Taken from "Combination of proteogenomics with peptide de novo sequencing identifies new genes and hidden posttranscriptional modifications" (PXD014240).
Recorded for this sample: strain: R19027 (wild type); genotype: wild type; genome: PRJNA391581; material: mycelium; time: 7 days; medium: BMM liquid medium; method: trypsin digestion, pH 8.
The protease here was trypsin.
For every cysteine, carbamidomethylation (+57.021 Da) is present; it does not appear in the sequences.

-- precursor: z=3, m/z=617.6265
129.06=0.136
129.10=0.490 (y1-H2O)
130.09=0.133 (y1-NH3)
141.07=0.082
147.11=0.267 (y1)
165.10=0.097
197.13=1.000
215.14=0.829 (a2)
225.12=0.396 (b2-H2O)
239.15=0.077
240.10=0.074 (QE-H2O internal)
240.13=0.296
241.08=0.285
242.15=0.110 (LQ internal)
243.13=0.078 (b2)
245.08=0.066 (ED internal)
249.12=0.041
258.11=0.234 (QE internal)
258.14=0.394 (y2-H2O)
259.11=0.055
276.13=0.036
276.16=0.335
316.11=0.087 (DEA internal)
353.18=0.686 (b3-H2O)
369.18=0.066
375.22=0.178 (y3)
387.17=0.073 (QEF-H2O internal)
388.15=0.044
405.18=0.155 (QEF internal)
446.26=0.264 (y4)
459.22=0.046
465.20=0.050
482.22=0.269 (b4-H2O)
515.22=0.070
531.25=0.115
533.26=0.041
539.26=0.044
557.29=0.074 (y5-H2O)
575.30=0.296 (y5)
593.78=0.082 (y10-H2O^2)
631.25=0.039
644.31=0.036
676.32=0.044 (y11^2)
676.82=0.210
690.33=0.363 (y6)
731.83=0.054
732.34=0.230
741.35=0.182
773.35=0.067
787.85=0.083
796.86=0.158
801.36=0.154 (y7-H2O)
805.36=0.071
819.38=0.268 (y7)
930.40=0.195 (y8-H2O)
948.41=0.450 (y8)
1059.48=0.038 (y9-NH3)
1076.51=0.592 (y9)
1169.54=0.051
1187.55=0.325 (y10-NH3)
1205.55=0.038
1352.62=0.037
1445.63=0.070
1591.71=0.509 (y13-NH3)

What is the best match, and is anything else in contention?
{"ELQEFQKEEDEAVEK": "99%"}

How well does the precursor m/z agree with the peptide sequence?
The expected m/z is 617.6267, making the error -0.3 ppm.